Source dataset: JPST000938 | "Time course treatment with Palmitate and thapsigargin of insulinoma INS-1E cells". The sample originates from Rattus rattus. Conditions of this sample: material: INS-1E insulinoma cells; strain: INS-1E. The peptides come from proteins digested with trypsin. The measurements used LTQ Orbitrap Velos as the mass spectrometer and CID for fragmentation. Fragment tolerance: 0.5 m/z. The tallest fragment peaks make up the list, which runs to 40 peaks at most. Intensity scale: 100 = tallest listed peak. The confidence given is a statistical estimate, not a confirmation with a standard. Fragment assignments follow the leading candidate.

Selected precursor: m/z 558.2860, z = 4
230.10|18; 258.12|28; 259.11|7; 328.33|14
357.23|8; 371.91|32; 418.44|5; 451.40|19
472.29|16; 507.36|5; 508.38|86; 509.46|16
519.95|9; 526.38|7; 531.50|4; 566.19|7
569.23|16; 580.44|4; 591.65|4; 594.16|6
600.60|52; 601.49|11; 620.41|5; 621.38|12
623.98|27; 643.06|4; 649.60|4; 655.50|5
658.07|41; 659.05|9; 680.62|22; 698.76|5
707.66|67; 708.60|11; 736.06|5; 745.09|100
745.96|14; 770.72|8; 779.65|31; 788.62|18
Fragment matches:
ion	m/z
y1	451.40
y2	508.38
y3	655.50
y3^2	328.33
y4^2	371.91
b3	621.38
b8^2	623.98
b9^2	680.62
b10^2	745.09
b11^2	788.62
b10-H2O^2	736.06
b11-H2O^2	779.65
y2 M+1	509.46
Best candidate: [iTRAQ8plex]-NSDM[Oxidation]HLLDLESM[Oxidation]GK[iTRAQ8plex]
Confidence in the match: very high
Calculated monoisotopic mass: 2229.1231 Da; Error: -3.7 ppm; Share of listed intensity explained: 51%; Bond coverage: 7 of 13; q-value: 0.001; Residues the ladder does not order: N1-D3, M4-D8